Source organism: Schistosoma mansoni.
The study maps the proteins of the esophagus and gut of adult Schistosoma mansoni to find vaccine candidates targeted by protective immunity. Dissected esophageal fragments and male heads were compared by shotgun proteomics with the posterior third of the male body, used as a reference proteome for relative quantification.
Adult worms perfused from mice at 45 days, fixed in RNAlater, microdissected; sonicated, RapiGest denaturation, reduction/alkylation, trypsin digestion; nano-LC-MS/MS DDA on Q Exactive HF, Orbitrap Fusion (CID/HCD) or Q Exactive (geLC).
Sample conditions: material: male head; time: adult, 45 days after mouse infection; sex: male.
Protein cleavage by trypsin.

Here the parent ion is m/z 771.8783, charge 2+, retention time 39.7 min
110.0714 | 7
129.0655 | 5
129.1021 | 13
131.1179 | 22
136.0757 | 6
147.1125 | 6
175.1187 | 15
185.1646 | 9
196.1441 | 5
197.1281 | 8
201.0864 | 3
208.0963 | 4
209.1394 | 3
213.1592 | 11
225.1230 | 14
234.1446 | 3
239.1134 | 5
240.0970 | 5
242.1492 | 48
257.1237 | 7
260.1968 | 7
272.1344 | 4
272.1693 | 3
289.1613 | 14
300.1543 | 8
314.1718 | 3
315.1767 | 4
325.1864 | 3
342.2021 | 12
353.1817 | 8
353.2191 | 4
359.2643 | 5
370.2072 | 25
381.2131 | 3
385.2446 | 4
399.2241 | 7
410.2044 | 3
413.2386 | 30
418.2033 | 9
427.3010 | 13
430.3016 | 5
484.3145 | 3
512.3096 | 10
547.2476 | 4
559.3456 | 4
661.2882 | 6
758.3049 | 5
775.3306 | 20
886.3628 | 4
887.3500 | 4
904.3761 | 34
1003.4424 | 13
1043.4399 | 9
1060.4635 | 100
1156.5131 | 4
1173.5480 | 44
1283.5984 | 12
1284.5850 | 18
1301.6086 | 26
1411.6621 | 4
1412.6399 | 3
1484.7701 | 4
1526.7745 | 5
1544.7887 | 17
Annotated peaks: 175.12 y1 | 225.12 b2-NH3 | 242.15 b2 | 257.12 int. QQ | 272.13 y2-NH3 | 289.16 y2 | 353.18 b3-NH3 | 370.21 b3 | 399.22 int. IGVE | 418.20 y3 | 547.25 y4 | 661.29 y5 | 758.30 y6-NH3 | 775.33 y6 | 886.36 y7-H2O | 887.35 y7-NH3 | 904.38 y7 | 1003.44 y8 | 1043.44 y9-NH3 | 1060.46 y9 | 1156.51 y10-NH3 | 1173.55 y10 | 1283.60 y11-H2O | 1284.59 y11-NH3 | 1301.61 y11 | 1411.66 y12-H2O | 1412.64 y12-NH3
Proposed sequence: LQQIGVENNEENR
Reliability: 0.99
Also possible: none
Monoisotopic mass: 1541.7434 Da | Bond coverage: 11 of 12 | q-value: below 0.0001 | Protein match: Fructose-bisphosphate aldolase (P53442) | Protein positions: 44-56 | Protein's organism: Schistosoma mansoni | Residues the ladder does not order: L1-Q2